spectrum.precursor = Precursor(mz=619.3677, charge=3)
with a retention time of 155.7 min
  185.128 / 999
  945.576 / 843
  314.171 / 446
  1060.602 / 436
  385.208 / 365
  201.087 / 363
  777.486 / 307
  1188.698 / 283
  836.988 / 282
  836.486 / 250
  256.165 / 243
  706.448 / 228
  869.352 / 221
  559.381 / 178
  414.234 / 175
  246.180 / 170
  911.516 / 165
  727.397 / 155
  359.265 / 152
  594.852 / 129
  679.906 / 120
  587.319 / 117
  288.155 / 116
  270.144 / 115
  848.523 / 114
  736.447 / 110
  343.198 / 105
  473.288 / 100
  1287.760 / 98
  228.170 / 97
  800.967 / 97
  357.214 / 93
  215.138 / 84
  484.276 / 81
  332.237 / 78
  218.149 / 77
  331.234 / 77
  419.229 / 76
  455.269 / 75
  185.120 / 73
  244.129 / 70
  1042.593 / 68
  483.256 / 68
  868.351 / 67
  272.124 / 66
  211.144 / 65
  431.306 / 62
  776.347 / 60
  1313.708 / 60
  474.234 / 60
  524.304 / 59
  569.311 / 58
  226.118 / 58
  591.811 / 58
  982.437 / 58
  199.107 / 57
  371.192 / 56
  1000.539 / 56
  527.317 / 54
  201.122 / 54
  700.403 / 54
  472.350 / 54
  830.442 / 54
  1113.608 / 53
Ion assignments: 246.18: y2, 359.27: y3, 472.35: y4, 559.38: y5, 706.45: y6, 777.49: y7, 848.52: y8, 945.58: y9, 473.29: y9^2, 1060.60: y10, 1188.70: y11, 594.85: y11^2, 1287.76: y12, 679.91: y13^2, 736.45: y14^2, 800.97: y15^2, 836.49: y16^2, 185.13: b2, 256.17: b3, 385.21: b4, 911.52: b9, 1042.59: y10-18, 228.17: a3, 357.21: a4, 201.09: internal AE, 201.12: internal SL, 244.13: internal KD, 314.17: internal LAE, 343.20: internal VKD, 414.23: internal AVKD, 419.23: internal AFSL, 474.23: internal PAAFS, 587.32: internal PAAFSL, 836.99: y16^2 isotope
Candidate peptides:
1) ALAEIAVKDPAAFSLIVK: 99%
Modifications: none
Chemical formula: C87H146N20O24
Theoretical neutral mass: 1855.0819 Da
Protein: Large ribosomal subunit protein bL20 (rplT, Q8KAM7)
Organism: Chlorobaculum tepidum
Observed mass: 1855.081 Da
Order not shown by the fragments: A1-L2, V17-K18

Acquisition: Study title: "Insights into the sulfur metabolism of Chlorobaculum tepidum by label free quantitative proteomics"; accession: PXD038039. The sample was obtained from Chlorobaculum tepidum TLS. Sample conditions: material: whole cell lysate; time: 40 hours post incubation. Protein cleavage by trypsin. Fragmentation used: HCD.